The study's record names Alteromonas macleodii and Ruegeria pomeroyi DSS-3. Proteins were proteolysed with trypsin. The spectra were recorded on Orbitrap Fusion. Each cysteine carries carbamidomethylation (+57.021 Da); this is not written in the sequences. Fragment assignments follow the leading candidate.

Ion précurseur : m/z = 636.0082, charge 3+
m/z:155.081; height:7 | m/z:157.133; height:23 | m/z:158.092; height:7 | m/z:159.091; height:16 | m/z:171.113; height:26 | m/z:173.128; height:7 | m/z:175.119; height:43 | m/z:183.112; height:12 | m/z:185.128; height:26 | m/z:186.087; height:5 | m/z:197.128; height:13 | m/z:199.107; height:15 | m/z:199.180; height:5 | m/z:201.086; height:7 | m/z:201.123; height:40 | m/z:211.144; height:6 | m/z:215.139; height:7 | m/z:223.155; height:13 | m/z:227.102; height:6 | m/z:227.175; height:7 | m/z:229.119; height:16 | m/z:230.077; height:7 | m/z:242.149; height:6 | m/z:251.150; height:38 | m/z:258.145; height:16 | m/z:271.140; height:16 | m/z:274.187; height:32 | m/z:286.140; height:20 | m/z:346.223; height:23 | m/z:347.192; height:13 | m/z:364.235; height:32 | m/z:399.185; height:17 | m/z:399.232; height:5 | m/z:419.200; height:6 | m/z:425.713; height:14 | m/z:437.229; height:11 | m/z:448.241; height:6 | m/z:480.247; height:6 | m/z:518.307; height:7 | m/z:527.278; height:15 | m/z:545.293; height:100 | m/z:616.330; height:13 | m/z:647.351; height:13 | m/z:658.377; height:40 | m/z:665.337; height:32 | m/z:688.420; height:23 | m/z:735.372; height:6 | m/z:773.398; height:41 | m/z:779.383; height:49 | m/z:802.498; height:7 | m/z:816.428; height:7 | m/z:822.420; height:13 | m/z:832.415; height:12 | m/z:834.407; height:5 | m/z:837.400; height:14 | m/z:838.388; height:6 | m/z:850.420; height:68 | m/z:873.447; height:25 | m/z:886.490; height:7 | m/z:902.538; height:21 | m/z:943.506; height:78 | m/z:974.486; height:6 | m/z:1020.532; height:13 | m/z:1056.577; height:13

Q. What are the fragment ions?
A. 157.13 (int(AL-CO)) | 158.09 (int(NA-CO)) | 159.09 (Imm-W) | 171.11 (int(LG)) | 185.13 (int(AL)) | 186.09 (int(NA)) | 199.11 (int(PT)) | 199.18 (int(LI-CO)) | 201.09 (int(AE)) | 201.12 (int(LD-CO)) | 211.14 (int(LP)) | 223.16 (a2) | 227.18 (int(LI)) | 229.12 (int(LD)) | 230.08 (int(DN)) | 242.15 (int(ALG)) | 251.15 (b2) | 258.15 (y2-H2O) | 286.14 (int(GLD)) | 346.22 (b3-H2O) | 347.19 (y3) | 364.24 (b3) | 399.19 (int(PTAE)) | 425.71 (b7^2) | 448.24 (y4) | 527.28 (y5-H2O) | 545.29 (y5) | 658.38 (y6) | 665.34 (b5) | 773.40 (y7) | 779.38 (b6) | 822.42 (a7) | 832.42 (b7-H2O) | 850.42 (b7) | 886.49 (y8) | 943.51 (y9) | 1020.53 (b9)

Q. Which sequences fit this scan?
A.
- HLIWDNALGLDLPTAEK (prob. 0.99)

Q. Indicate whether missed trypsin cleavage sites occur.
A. No missed sites.

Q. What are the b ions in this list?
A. b2, b3, b5, b6, b7 and b9.